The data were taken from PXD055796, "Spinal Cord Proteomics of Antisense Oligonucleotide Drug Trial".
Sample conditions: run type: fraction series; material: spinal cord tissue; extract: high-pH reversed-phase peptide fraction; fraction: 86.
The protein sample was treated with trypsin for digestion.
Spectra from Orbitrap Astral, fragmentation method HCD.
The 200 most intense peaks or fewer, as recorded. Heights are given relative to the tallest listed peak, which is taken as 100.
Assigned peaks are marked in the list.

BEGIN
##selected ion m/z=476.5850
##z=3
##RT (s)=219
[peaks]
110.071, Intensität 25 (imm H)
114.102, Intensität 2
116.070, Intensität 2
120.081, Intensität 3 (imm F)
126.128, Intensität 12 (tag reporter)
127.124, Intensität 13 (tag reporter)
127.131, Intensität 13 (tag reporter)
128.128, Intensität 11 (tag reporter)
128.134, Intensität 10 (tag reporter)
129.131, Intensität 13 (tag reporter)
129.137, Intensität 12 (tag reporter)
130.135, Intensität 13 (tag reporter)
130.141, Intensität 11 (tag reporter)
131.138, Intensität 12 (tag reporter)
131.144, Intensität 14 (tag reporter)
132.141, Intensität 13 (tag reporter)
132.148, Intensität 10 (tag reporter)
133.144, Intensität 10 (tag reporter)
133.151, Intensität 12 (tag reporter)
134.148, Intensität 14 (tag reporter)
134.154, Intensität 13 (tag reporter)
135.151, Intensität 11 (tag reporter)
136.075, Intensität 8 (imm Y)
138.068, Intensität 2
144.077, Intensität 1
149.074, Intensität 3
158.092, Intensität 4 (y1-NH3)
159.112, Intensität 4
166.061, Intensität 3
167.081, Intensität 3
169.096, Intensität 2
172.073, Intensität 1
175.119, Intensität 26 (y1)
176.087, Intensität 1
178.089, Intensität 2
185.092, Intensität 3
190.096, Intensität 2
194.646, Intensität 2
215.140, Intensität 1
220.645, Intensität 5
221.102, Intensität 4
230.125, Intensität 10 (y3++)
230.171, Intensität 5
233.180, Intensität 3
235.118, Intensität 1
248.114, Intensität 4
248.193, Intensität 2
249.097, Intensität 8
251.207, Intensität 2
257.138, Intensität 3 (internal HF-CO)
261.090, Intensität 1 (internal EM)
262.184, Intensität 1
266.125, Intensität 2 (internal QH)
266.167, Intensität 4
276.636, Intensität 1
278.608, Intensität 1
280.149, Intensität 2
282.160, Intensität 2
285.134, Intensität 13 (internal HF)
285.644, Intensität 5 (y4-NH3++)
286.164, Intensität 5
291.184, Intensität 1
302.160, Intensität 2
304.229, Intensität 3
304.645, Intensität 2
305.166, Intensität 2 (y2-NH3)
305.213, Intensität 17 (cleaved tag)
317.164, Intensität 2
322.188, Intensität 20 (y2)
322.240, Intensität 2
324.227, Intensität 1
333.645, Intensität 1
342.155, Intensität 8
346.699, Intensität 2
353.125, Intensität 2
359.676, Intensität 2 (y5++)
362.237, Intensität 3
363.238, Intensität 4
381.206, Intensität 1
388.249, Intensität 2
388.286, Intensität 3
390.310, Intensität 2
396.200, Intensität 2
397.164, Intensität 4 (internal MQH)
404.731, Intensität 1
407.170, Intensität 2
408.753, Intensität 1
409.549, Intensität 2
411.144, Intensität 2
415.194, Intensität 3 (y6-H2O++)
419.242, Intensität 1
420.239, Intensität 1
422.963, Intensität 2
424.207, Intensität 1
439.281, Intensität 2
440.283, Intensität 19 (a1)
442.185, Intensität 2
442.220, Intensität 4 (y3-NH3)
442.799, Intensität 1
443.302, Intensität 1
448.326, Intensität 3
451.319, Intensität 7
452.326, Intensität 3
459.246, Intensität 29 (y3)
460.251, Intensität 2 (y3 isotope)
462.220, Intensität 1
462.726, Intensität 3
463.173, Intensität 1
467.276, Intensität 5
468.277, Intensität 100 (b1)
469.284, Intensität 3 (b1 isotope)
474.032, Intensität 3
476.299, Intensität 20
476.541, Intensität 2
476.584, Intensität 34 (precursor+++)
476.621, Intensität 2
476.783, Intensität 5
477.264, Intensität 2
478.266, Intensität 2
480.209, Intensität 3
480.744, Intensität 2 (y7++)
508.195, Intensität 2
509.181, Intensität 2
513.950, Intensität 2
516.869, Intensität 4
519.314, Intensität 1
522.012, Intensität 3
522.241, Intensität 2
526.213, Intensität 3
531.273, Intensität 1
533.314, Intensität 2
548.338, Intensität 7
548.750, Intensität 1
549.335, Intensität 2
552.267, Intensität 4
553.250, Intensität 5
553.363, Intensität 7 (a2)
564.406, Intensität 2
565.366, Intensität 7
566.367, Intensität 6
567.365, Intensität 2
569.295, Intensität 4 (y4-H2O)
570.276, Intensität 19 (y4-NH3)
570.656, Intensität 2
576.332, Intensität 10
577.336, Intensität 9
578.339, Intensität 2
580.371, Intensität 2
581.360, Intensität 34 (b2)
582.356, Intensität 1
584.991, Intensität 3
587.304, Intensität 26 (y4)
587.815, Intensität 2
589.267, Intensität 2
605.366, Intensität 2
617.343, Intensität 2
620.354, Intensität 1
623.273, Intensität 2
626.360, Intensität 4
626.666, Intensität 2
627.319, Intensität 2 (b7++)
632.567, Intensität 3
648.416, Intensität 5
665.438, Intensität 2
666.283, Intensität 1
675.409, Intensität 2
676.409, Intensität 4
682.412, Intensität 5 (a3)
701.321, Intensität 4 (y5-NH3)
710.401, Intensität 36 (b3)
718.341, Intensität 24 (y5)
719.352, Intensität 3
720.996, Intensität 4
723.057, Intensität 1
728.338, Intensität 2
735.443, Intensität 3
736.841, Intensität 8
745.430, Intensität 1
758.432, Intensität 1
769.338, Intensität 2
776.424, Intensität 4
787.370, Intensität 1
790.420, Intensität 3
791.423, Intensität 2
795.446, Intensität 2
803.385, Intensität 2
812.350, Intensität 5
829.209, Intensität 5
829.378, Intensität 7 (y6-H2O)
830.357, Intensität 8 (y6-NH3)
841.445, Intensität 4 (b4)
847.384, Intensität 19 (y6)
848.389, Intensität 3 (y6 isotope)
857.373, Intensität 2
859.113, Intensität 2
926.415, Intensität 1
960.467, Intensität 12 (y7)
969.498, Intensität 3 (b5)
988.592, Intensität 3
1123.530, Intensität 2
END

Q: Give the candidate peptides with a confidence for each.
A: [TMTpro]-YIEMQHFR [99%]